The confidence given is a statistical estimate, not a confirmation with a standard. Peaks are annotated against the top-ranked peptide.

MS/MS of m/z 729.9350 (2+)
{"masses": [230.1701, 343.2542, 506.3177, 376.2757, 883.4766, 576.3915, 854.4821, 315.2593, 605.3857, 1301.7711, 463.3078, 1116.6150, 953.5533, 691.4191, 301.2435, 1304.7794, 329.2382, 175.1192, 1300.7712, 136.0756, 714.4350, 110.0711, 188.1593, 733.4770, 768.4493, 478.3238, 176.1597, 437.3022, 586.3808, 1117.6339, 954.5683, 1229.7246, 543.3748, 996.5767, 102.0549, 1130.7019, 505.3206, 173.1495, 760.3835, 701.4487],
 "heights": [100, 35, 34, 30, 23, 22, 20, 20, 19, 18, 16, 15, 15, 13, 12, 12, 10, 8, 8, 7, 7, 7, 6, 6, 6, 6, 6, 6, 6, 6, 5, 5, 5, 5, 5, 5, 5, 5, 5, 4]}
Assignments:
y1 +K[TMT6plex]: 376.2757
y2 +S: 463.3078
y3 +L: 576.3915
y4 +D: 691.4191
y5 +Y: 854.4821
y6 +V: 953.5533
y7 +Y: 1116.6150
b1 +[TMT6plex]-L: 343.2542
b2 +Y: 506.3177
b3 +V: 605.3857
b4 +Y: 768.4493
b5 +D: 883.4766
a1: 315.2593
a2: 478.3238
Y immonium: 136.0756
cleaved tag: 230.1701
Suggested sequence: [TMT6plex]-LYVYDLSK[TMT6plex]
Probability correct: 0.99
PTMs: a TMT 6/10/11-plex tag on the N-terminus and a TMT 6/10/11-plex tag on K8
Formula: C64[13C]8H113N11[15N]2O18
Error: +1.3 ppm
Explained intensity: 69%
Bond coverage: 7 of 7
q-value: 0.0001
Protein match: Desumoylating isopeptidase 1 (Desi1, Q4KM30)

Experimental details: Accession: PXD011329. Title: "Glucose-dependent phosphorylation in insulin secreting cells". The sample under study is from Rattus norvegicus. Recorded for this sample: strain: INS-1E; material: cell lysate; medium: Krebs-Ringer bicarbonate HEPES buffer; multiplexed conditions: high glucose 16.7 mM and low glucose 2.5 mM at 5, 30 and 60 min. The digesting enzyme was trypsin. The instrument in this experiment was LTQ Orbitrap Elite.